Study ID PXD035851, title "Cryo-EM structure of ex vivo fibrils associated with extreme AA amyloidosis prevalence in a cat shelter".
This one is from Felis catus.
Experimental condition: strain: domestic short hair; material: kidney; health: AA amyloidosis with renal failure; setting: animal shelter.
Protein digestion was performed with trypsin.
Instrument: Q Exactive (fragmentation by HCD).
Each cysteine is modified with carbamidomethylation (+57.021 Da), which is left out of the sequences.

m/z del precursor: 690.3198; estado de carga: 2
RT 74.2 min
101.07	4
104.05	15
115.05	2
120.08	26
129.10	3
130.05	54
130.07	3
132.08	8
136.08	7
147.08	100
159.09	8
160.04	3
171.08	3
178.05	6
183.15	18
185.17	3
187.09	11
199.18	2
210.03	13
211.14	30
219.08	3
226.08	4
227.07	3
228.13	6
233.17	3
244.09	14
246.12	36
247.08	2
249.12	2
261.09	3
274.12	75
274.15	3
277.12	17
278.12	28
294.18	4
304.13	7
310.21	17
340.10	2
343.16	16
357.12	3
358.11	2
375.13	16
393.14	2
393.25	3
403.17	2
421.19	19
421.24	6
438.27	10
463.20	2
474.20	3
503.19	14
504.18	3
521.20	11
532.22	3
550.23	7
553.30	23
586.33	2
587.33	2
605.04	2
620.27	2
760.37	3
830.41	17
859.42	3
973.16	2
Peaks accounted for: y1 +Q (147.08); y2 +M (278.12); y3 +D (393.14); y4 +Q (521.20); y5 +V (620.27); y7 +PL (830.41); b2 +SW (274.12); b3 +F (421.19); b4 +E (550.23); b6 +PL (760.37); y1-17 (130.05); y2-17 (261.09); y3-18 (375.13); y4-18 (503.19); y4-17 (504.18); b4-18 (532.22); a2 (246.12); int(PL-28) (183.15); int(PL) (211.14); int(DM-28) (219.08); int(VQ) (228.13); int(QD) (244.09); int(DM) (247.08); int(FE-28) (249.12); int(FE) (277.12); int(PLV) (310.21); int(VQD) (343.16); int(PLVQ) (438.27); int(WFE) (463.20); int(VQDM) (474.20); int(PLVQD) (553.30); imm Q (101.07); imm M (104.05); imm F (120.08); imm W (159.09)
Peptide: SWFEPLVQDMQ
ID confidence: 99%
Modified residues: none
Elemental formula: C63H90N14O19S
Precursor mass error: +1.7 ppm
Share of listed intensity explained: 84%
Taxon: Felis catus
Cleavage: one end was not made by the enzyme
Order taken from the database: S1-W2, P5-L6